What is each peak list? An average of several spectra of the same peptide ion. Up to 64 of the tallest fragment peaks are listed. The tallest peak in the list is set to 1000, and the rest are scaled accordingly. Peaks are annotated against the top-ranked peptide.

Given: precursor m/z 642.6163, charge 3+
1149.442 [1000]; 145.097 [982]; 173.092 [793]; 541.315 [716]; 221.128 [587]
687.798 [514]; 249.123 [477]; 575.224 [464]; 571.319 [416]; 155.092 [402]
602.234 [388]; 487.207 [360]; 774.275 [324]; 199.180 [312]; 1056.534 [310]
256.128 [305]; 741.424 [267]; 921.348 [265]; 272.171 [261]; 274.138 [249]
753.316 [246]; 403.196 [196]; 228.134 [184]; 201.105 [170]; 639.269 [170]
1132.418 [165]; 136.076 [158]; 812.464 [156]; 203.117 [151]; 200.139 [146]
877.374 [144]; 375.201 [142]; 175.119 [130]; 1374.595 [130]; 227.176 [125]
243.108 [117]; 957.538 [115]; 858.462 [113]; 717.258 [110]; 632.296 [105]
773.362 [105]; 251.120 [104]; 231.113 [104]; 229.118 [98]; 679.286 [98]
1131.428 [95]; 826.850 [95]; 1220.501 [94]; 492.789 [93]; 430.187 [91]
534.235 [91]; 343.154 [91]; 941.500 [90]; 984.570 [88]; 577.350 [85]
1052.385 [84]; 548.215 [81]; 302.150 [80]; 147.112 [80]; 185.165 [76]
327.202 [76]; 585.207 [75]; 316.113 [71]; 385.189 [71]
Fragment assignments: y11 1149.442 | a2 145.097 | b2 173.092 | internal TF-CO 221.128 | y13²⁺ 687.798 | internal TF 249.123 | y11²⁺ 575.224 | y6 602.234 | y8 774.275 | b3-H2O 256.128 | y9 921.348 | b3 274.138 | y14²⁺ 753.316 | b4-H2O 403.196 | y12²⁺ 639.269 | y11-NH3 1132.418 | y16²⁺ 877.374 | y13 1374.595 | y7 717.258 | internal TF-H2O 231.113 | y13-NH3²⁺ 679.286 | y11-H2O 1131.428 | y15²⁺ 826.850 | b5-H2O 534.235 | y10 1052.385 | internal PMFGD 548.215 | y6-NH3 585.207
Putative peptide: TATFMPKPMFGDNGSGMH (firm)
Modifications: none
Formula: C83H124N22O25S3
Calculated monoisotopic mass: 1924.8270 Da
Explained intensity: 57%

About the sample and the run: Organism of origin: Escherichia coli. How were the ions fragmented? By HCD.